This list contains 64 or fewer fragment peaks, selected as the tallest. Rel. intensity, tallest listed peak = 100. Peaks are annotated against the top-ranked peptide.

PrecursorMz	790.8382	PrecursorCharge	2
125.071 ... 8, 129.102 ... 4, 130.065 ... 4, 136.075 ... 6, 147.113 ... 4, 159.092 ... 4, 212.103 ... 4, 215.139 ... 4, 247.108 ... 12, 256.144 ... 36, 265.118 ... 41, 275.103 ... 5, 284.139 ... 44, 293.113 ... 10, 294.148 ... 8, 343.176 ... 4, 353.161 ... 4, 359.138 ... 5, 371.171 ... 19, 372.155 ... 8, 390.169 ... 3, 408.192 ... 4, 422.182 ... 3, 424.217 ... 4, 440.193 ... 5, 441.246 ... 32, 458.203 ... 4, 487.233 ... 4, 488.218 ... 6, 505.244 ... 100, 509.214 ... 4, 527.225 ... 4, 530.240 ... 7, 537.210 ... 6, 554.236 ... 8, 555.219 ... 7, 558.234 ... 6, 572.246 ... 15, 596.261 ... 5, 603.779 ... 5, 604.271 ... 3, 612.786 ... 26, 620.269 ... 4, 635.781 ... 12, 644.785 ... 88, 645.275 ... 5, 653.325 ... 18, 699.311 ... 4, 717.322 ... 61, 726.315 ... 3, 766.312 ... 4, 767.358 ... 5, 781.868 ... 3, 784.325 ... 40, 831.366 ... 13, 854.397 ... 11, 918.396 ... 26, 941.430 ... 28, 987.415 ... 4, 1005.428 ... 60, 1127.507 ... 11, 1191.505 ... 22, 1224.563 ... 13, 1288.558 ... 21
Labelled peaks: 147.113 y1 +K, 294.148 y2 +M(ox), 408.192 y3 +N, 505.244 y4 +P, 620.269 y5 +D, 717.322 y6 +P, 831.366 y7 +N, 918.396 y8 +S, 1005.428 y9 +S, 1191.505 y10 +W, 596.261 y10^2+, 1288.558 y11 +P, 644.785 y11^2+, 726.315 y12^2+ +Y, 293.113 b2 +EY, 390.169 b3 +P, 129.102 y1-H2O, 441.246 y4-CH4SO, 487.233 y4-H2O, 488.218 y4-NH3, 653.325 y6-CH4SO, 699.311 y6-H2O, 854.397 y8-CH4SO, 941.430 y9-CH4SO, 987.415 y9-H2O, 1127.507 y10-CH4SO, 1224.563 y11-CH4SO, 612.786 y11-CH4SO^2+, 635.781 y11-H2O^2+, 275.103 b2-H2O, 372.155 b3-H2O, 558.234 b4-H2O, 265.118 a2, 212.103 internal NP, 256.144 internal PW-CO, 284.139 internal PW, 353.161 internal PWS-H2O, 359.138 internal PNM(ox), 371.171 internal PWS, 458.203 internal PWSS, 572.246 internal PWSSN, 136.075 imm Y, 159.092 imm W
Sequence: EYPWSSNPDPNM(ox)K
Probability correct: 99%
PTMs: oxidation on M12
Theoretical neutral mass: 1579.6613 Da
Bond coverage: 12 of 12
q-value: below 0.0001
Precursor neutral mass: 1579.662 Da
Order taken from the database: none

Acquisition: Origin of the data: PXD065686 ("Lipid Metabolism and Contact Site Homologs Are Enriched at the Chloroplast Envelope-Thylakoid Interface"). Organism(s): Lathyrus oleraceus. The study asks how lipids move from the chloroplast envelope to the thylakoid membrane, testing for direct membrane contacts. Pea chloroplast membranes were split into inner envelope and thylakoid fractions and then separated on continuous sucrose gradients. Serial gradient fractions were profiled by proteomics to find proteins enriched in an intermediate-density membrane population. Protease used: trypsin. Mass spectrometer: Orbitrap Eclipse.